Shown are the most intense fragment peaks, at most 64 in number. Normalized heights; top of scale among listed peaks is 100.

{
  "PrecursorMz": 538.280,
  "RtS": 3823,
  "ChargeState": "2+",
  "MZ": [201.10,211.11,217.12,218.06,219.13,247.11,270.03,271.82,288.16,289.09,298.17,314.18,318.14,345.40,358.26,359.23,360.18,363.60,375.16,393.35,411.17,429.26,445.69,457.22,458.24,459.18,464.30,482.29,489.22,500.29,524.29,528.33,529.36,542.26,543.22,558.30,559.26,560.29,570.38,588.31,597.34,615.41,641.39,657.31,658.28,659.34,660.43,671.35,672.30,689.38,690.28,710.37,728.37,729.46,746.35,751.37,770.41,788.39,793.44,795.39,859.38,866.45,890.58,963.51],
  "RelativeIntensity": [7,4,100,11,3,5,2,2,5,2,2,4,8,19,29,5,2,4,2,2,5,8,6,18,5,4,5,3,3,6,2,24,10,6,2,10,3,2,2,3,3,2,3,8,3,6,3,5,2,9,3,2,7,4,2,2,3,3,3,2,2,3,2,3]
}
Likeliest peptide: ISM(ox)PIMVAPT
How sure: 70%
Runners-up: ISMPIM(ox)VAPT 25%
Same sequence; the site is what is uncertain.
Annotation for the leading candidate: [(217.12, "y2"), (288.16, "y3"), (728.37, "y7"), (201.10, "b2"), (558.30, "b5"), (689.38, "b6"), (788.39, "b7"), (859.38, "b8"), (500.29, "y5-H2O"), (710.37, "y7-H2O"), (671.35, "b6-H2O"), (770.41, "b7-H2O"), (559.26, "b5+i"), (672.30, "b6-H2O+i"), (690.28, "b6+i"), (729.46, "y7+i")]

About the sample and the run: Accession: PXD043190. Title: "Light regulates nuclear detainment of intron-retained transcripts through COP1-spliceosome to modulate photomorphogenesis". This sample is of Arabidopsis thaliana origin. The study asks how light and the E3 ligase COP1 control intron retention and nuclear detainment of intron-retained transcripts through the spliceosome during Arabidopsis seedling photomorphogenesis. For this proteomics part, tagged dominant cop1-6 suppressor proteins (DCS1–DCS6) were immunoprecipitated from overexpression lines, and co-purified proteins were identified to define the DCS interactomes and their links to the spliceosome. Sample conditions: genotype: DCS5 overexpression (YFP tag); treatment: immunoprecipitation bait DCS5 (YFP tag). Proteins were proteolysed with trypsin. Tandem mass spectra were obtained on Orbitrap Fusion by means of HCD fragmentation. Fragment tolerance: 0.5 m/z.